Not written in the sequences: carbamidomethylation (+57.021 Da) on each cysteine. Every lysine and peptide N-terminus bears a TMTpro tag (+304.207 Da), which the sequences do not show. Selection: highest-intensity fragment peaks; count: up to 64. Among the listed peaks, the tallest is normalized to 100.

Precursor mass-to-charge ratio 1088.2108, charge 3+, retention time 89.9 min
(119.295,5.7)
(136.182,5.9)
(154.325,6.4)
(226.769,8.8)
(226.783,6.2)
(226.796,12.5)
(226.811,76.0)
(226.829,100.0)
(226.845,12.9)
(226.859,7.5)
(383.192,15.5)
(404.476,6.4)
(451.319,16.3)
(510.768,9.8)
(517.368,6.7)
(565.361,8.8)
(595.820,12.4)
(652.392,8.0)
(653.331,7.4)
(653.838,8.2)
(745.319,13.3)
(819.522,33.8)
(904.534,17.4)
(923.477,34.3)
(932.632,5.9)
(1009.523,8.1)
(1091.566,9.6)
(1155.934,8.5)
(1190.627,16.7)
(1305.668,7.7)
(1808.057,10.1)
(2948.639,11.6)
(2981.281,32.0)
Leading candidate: IFENDPAVDMVM(+15.99)TIVGNSNNESNK, probability 50% / IFENDPAVDM(+15.99)VMTIVGNSNNESNK, probability 40%
Same sequence; the site is what is uncertain.
Protein: NolG efflux transporter (B9G79_10045, A0A1Z3N8S7)
Residues: 592-615
Species: Bdellovibrio bacteriovorus
Observed mass: 3261.611 Da
Assignments for the leading candidate: 451.319 y1; 565.361 b2; 652.392 y3; 923.477 b5; 1009.523 y6; 1091.566 b7; 1190.627 b8; 1305.668 b9

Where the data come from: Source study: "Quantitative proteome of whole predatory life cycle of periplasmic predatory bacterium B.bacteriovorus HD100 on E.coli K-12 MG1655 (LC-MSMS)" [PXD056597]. The specimen is from Bdellovibrio bacteriovorus HD100. Sample conditions: strain: HD100 and K-12 MG1655; material: cell pellet; genotype: wild type; medium: Ca/HEPES buffer. The sample was digested using trypsin. What were the spectra measured on? Orbitrap Fusion Lumos.